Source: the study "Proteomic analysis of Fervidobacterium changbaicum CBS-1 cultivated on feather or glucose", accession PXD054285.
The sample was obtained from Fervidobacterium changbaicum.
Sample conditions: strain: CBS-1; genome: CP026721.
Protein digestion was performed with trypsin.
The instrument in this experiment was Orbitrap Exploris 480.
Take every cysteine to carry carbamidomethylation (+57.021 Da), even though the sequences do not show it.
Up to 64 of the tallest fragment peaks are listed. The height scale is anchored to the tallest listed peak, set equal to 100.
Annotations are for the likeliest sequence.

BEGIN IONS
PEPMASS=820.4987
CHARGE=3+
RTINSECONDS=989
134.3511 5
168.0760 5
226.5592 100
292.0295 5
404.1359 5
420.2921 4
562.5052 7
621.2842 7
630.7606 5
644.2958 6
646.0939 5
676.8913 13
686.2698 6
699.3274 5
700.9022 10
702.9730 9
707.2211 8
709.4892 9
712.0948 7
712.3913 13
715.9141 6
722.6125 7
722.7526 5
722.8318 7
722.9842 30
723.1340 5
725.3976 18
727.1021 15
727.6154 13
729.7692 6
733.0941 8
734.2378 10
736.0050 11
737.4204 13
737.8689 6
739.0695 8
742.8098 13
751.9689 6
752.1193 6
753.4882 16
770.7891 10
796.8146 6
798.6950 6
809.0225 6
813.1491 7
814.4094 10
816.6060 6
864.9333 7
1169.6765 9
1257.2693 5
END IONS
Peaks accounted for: no assignments
Proposed peptides: unassigned
Observed mass: 2458.474 Da